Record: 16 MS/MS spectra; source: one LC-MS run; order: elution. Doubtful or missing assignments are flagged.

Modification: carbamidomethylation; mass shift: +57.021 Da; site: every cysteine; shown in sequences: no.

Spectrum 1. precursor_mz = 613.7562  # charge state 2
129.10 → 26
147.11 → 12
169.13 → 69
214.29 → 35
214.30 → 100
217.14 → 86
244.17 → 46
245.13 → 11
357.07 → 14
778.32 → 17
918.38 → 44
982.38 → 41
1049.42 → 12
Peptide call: IMGM[Oxidation]MCNEPK (fairly high)
Monoisotopic mass: 1225.4964 Da
Fragment assignments: 129.10 is y1-H2O, 147.11 is y1, 217.14 is a2, 244.17 is y2, 245.13 is b2, 778.32 is y6, 918.38 is y8-CH4SO, 982.38 is y8, 1049.42 is y9-CH4SO

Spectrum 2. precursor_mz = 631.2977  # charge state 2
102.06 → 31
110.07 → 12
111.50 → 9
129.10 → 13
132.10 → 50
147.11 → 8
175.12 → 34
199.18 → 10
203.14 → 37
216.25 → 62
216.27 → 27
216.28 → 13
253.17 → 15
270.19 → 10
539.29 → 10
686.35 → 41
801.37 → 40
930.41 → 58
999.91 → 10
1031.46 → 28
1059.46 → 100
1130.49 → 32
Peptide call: IRTGEEDEEAI (high)
Monoisotopic mass: 1260.5834 Da
Fragment assignments: 102.06 is imm E, 132.10 is y1, 203.14 is y2, 253.17 is b2-NH3, 270.19 is b2, 539.29 is b5-H2O, 686.35 is b6, 801.37 is b7, 930.41 is b8, 1031.46 is a9, 1059.46 is b9, 1130.49 is b10

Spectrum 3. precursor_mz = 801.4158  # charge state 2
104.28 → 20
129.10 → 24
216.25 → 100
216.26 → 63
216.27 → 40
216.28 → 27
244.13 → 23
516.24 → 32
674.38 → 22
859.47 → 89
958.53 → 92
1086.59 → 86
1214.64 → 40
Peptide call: GSDKQQVGQVASEIR (fairly high)
Monoisotopic mass: 1600.8169 Da
Fragment assignments: 244.13 is int(DK), 516.24 is b5, 674.38 is y6, 859.47 is y8, 958.53 is y9, 1086.59 is y10, 1214.64 is y11

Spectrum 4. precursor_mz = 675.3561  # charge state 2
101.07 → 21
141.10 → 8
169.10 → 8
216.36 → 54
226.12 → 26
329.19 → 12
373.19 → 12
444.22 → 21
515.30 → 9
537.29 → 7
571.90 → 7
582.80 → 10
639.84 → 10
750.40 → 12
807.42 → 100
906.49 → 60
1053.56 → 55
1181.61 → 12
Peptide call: APQFVGGGVAHGPR (high)
Monoisotopic mass: 1348.7000 Da
Fragment assignments: 101.07 is imm Q, 141.10 is a2, 169.10 is b2, 226.12 is int(PQ), 329.19 is y3, 373.19 is int(PQF), 444.22 is b4, 537.29 is y5, 582.80 is y12-NH3²⁺, 639.84 is y13²⁺, 750.40 is y8, 807.42 is y9, 906.49 is y10, 1053.56 is y11, 1181.61 is y12

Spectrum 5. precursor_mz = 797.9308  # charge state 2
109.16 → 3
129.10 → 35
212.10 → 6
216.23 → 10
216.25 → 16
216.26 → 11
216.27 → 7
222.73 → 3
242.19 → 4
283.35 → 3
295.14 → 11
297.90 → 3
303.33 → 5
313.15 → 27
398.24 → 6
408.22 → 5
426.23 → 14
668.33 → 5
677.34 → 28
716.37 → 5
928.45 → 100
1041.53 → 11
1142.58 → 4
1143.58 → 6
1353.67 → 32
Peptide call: LKPNTLPDEVQAGGR (fairly high)
Monoisotopic mass: 1593.8475 Da
Fragment assignments: 212.10 is int(PN), 242.19 is b2, 295.14 is int(PNT-H2O), 313.15 is int(PNT), 426.23 is int(PNTL), 668.33 is y13-H2O²⁺, 677.34 is y13²⁺, 716.37 is y7, 928.45 is y9, 1041.53 is y10, 1142.58 is y11, 1143.58 is y11 isotope, 1353.67 is y13

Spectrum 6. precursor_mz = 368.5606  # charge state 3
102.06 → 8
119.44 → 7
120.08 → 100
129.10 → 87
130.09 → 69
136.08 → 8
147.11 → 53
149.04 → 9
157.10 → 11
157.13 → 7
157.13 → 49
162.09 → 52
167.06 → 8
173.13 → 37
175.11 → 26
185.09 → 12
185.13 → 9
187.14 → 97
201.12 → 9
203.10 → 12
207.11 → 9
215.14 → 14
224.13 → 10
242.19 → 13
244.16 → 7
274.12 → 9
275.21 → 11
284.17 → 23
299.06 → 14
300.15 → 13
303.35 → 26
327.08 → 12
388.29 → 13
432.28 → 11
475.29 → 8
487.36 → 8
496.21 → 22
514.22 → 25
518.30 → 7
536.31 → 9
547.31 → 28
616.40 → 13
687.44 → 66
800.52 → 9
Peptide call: TTTLAEVIKK (high)
Monoisotopic mass: 1102.6598 Da
Fragment assignments: 102.06 is imm E, 129.10 is y1-H2O, 130.09 is y1-NH3, 147.11 is y1, 175.11 is a2, 185.09 is b2-H2O, 203.10 is b2, 275.21 is y2, 300.15 is int(AEV), 388.29 is y3, 487.36 is y4, 616.40 is y5, 687.44 is y6, 800.52 is y7

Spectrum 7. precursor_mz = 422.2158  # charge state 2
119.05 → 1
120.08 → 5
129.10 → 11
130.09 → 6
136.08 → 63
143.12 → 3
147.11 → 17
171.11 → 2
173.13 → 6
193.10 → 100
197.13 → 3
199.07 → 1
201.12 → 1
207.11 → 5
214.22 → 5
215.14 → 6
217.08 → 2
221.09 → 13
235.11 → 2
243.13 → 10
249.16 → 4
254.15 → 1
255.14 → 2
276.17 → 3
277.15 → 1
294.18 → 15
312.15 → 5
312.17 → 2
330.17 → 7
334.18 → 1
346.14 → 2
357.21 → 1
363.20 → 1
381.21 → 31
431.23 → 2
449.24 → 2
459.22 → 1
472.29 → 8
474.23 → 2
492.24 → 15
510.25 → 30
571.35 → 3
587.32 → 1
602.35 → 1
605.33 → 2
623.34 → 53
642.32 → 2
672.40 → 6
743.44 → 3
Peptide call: GYIESFK (high)
Monoisotopic mass: 842.4174 Da
Fragment assignments: 120.08 is imm F, 129.10 is y1-H2O, 130.09 is y1-NH3, 136.08 is imm Y, 147.11 is y1, 193.10 is a2, 199.07 is int(ES-H2O), 207.11 is int(SF-CO), 215.14 is int(IE-CO), 217.08 is int(ES), 221.09 is b2, 235.11 is int(SF), 243.13 is int(IE), 276.17 is y2-H2O, 277.15 is y2-NH3, 294.18 is y2, 312.15 is int(IES-H2O), 312.17 is y5²⁺, 330.17 is int(IES), 334.18 is b3, 363.20 is y3-H2O, 381.21 is y3, 492.24 is y4-H2O, 510.25 is y4, 605.33 is y5-H2O, 623.34 is y5
Probable co-eluting peptide: VATVSLPR (2+, m/z 421.76): 171.11 is b2, 472.29 is y4, 571.35 is y5, 672.40 is y6, 743.44 is y7

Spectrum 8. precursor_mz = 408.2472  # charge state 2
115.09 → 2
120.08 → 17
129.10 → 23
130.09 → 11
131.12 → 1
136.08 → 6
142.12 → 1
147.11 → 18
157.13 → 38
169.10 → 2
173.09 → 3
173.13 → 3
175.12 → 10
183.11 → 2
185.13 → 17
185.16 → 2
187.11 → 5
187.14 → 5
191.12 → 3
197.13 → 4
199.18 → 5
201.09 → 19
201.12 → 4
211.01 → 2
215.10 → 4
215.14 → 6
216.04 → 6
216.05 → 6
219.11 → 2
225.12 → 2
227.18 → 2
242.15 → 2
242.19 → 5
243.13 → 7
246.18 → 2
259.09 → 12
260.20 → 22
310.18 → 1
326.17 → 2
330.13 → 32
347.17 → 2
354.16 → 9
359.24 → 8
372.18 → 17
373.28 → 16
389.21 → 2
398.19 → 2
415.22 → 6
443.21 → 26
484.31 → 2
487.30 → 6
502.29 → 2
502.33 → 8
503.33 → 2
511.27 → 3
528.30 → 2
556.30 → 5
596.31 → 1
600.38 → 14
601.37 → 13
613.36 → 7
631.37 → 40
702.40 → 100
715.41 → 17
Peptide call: IAEELLK (high)
Monoisotopic mass: 814.4800 Da
Fragment assignments: 129.10 is y1-H2O, 130.09 is y1-NH3, 147.11 is y1, 157.13 is a2, 173.09 is int(AE-CO), 185.13 is b2, 199.18 is int(LL-CO), 201.09 is int(AE), 215.14 is int(EL-CO), 225.12 is int(EL-H2O), 227.18 is int(LL), 242.19 is y2-H2O, 243.13 is int(EL), 259.09 is int(EE), 260.20 is y2, 330.13 is int(AEE), 354.16 is int(EEL-H2O), 372.18 is int(EEL), 373.28 is y3, 415.22 is a4, 443.21 is b4, 484.31 is y4-H2O, 528.30 is a5, 556.30 is b5, 613.36 is y5-H2O, 631.37 is y5, 702.40 is y6

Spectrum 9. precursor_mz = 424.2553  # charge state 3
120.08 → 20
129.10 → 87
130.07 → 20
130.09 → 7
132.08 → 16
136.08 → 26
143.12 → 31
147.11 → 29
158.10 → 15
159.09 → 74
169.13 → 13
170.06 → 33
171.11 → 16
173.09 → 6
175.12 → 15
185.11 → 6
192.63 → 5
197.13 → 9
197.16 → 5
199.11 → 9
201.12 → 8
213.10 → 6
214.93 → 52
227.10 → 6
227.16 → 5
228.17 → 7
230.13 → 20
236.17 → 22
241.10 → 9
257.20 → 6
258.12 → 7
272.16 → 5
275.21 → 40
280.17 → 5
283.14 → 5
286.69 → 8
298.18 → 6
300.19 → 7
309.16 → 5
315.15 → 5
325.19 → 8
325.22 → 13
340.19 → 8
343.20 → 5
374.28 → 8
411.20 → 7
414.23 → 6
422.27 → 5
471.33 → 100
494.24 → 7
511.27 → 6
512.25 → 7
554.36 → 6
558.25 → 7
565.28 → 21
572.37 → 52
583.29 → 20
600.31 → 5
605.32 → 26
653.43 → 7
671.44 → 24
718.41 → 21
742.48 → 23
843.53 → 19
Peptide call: WAGITAVTPVKK (high)
Monoisotopic mass: 1269.7445 Da
Fragment assignments: 129.10 is y1-H2O, 130.09 is y1-NH3, 143.12 is int(GI-CO), 147.11 is y1, 159.09 is imm W, 169.13 is int(PV-CO), 171.11 is int(GI), 173.09 is int(TA), 197.13 is int(PV), 199.11 is int(TP), 201.12 is int(VT), 228.17 is int(VK), 230.13 is a2, 236.17 is y4²⁺, 257.20 is y2-H2O, 258.12 is b2, 272.16 is int(GIT), 275.21 is y2, 280.17 is int(VTP-H2O), 286.69 is y5²⁺, 298.18 is int(VTP), 315.15 is b3, 325.22 is int(PVK), 343.20 is int(AGIT), 374.28 is y3, 422.27 is y8²⁺, 471.33 is y4, 511.27 is b5-H2O, 554.36 is y5-H2O, 572.37 is y5, 600.31 is b6, 653.43 is y6-H2O, 671.44 is y6, 742.48 is y7, 843.53 is y8

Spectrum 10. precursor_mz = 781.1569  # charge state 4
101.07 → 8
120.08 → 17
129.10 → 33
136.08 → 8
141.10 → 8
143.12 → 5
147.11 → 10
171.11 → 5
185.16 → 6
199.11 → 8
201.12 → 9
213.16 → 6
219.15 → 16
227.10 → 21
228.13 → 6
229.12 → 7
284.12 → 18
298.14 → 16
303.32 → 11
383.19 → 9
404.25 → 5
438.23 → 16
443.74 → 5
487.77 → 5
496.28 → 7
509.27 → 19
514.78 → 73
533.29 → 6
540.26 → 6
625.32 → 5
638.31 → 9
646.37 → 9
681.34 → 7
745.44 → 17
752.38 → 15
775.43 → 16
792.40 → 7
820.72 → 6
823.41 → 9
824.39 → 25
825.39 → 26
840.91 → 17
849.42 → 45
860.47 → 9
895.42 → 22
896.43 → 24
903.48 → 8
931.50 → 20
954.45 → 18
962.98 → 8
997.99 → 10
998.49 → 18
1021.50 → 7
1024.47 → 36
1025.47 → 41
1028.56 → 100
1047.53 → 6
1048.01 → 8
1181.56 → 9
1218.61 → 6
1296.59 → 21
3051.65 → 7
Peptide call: DIAMHIAAMKPQYLNPEAVPADVIEKEK (high)
Monoisotopic mass: 3120.5988 Da
Fragment assignments: 101.07 is imm Q, 129.10 is y1-H2O, 136.08 is imm Y, 143.12 is int(AV-CO), 147.11 is y1, 171.11 is int(AV), 185.16 is int(VI-CO), 199.11 is int(PE-CO), 201.12 is a2, 213.16 is int(VI), 227.10 is int(PE), 228.13 is int(LN), 229.12 is b2, 284.12 is int(PAD), 298.14 is int(PEA), 383.19 is int(VPAD), 404.25 is y3, 496.28 is int(PADVI), 514.78 is y9²⁺, 533.29 is y4, 625.32 is int(PADVIE), 646.37 is y5, 681.34 is b6, 745.44 is y6, 752.38 is b7, 792.40 is b14²⁺, 823.41 is b8, 840.91 is b15-NH3²⁺, 849.42 is b15²⁺, 860.47 is y7, 931.50 is y8, 954.45 is b9, 997.99 is b18²⁺, 998.49 is b18²⁺ isotope, 1028.56 is y9, 1047.53 is b19²⁺

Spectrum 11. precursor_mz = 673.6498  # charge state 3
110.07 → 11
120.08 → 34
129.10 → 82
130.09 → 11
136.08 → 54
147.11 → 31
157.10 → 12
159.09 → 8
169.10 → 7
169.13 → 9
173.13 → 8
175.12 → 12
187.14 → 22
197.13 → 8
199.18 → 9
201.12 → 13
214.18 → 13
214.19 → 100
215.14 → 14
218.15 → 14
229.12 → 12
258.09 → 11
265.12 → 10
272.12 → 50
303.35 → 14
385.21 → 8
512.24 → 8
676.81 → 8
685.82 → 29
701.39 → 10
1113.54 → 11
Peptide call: GVDLYTPCNTCYMIIAK (fairly high)
Monoisotopic mass: 2017.9311 Da
Fragment assignments: 129.10 is a2, 130.09 is y1-NH3, 136.08 is imm Y, 147.11 is y1, 157.10 is b2, 201.12 is y2-NH3, 218.15 is y2, 229.12 is int(DL), 258.09 is int(PC), 265.12 is int(YT), 272.12 is b3, 385.21 is b4, 676.81 is y11-H2O²⁺, 685.82 is y11²⁺, 1113.54 is y9

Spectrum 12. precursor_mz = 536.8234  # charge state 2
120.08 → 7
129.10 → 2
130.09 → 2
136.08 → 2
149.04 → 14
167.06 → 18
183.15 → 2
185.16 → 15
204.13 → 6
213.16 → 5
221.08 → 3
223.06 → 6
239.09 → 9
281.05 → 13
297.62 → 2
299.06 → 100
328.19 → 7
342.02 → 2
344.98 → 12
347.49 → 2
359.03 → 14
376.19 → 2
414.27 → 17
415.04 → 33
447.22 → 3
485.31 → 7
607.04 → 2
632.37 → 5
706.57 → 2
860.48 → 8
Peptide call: VLDLFAPIGK (high)
Monoisotopic mass: 1071.6328 Da
Fragment assignments: 120.08 is imm F, 129.10 is y1-H2O, 130.09 is y1-NH3, 185.16 is a2, 204.13 is y2, 213.16 is b2, 328.19 is b3, 376.19 is int(DLF), 414.27 is y4, 447.22 is int(DLFA), 485.31 is y5, 632.37 is y6, 860.48 is y8

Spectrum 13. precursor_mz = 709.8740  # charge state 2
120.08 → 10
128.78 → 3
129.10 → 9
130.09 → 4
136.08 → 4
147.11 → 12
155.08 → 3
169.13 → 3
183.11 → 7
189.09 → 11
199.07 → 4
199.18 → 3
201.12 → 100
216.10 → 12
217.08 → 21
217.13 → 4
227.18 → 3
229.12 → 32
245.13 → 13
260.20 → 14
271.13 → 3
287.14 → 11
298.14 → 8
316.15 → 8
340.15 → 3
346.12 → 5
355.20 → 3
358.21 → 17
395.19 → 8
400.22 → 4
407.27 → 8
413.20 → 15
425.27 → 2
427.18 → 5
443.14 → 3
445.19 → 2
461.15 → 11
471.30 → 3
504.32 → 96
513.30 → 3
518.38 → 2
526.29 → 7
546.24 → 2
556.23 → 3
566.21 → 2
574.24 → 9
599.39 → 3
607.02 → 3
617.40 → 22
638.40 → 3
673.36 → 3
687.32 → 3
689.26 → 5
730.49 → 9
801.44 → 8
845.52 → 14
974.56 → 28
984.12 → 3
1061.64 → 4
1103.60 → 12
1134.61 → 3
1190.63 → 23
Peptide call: DLSEEDILPFLK (low); or DLSEDEILPFLK (very low)
Fragment assignments for the first candidate: 120.08 is imm F, 129.10 is y1-H2O, 130.09 is y1-NH3, 147.11 is y1, 189.09 is int(SE-CO), 199.07 is int(SE-H2O), 199.18 is int(IL-CO), 201.12 is a2, 217.08 is int(SE), 217.13 is int(PF-CO), 227.18 is int(IL), 229.12 is b2, 245.13 is int(PF), 260.20 is y2, 298.14 is b3-H2O, 316.15 is b3, 346.12 is int(SEE), 358.21 is int(LPF), 407.27 is y3, 427.18 is b4-H2O, 445.19 is b4, 461.15 is int(SEED), 471.30 is int(ILPF), 504.32 is y4, 546.24 is a5, 556.23 is b5-H2O, 574.24 is b5, 617.40 is y5, 689.26 is b6, 730.49 is y6, 845.52 is y7, 974.56 is y8, 1103.60 is y9, 1190.63 is y10

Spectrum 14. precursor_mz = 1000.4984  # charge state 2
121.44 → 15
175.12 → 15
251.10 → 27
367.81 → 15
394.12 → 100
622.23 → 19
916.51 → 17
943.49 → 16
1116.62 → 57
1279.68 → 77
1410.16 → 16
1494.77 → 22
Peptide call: DYDIDVYSIIEKELER (fairly high)
Monoisotopic mass: 1998.9786 Da
Fragment assignments: 175.12 is y1, 251.10 is a2, 394.12 is b3, 622.23 is b5, 916.51 is y7, 1116.62 is y9, 1279.68 is y10

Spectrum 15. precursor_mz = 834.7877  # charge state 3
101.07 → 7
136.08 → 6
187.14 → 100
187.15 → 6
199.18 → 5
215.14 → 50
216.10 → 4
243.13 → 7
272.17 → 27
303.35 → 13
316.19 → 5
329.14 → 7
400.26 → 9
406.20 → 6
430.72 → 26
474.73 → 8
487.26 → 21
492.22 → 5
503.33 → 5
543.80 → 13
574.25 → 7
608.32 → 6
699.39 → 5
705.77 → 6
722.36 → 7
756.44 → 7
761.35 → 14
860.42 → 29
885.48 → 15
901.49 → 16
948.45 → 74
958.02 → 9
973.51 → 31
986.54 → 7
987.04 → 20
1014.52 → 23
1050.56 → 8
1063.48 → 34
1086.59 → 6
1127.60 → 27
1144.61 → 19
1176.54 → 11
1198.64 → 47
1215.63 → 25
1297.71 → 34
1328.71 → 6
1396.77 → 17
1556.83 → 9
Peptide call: TLTSQGLYEIVVAIEEENIKPR (high)
Monoisotopic mass: 2501.3377 Da
Fragment assignments: 101.07 is imm Q, 136.08 is imm Y, 187.14 is a2, 215.14 is b2, 216.10 is int(SQ), 243.13 is int(EI), 272.17 is y2, 316.19 is b3, 400.26 is y3, 406.20 is int(LYE), 756.44 is y6, 885.48 is y7, 901.49 is y15²⁺, 958.02 is y16²⁺, 986.54 is y17²⁺, 1014.52 is y8, 1050.56 is y18²⁺, 1127.60 is y9, 1144.61 is y20²⁺, 1198.64 is y10, 1297.71 is y11, 1396.77 is y12

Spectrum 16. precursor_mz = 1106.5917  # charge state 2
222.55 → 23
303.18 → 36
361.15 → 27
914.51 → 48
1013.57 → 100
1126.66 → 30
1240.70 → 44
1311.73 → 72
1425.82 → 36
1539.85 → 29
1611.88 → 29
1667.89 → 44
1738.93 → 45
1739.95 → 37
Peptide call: MTAGLAGADLANIVNEAALLAGR (fairly high)
Monoisotopic mass: 2211.1682 Da
Fragment assignments: 303.18 is y3, 361.15 is b4, 914.51 is y9, 1013.57 is y10, 1126.66 is y11, 1240.70 is y12, 1311.73 is y13, 1539.85 is y15, 1667.89 is y17, 1738.93 is y18

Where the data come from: The sample is from Nautilia sp. PV-1. The study examines how hydrostatic pressure affects protein expression in a piezophilic, thermophilic, chemolithoautotrophic deep-sea vent bacterium. Cells were grown in a high-pressure continuous culture at high pressure (20 MPa) and low pressure, and in low-pressure batch culture, and compared by label-free spectral-counting proteomics with two biological and two technical replicates. Sample conditions: strain: PV-1; material: cells; genome: NZ_CP026530. The digestion used trypsin. The experiment used Q Exactive HF as its mass spectrometer.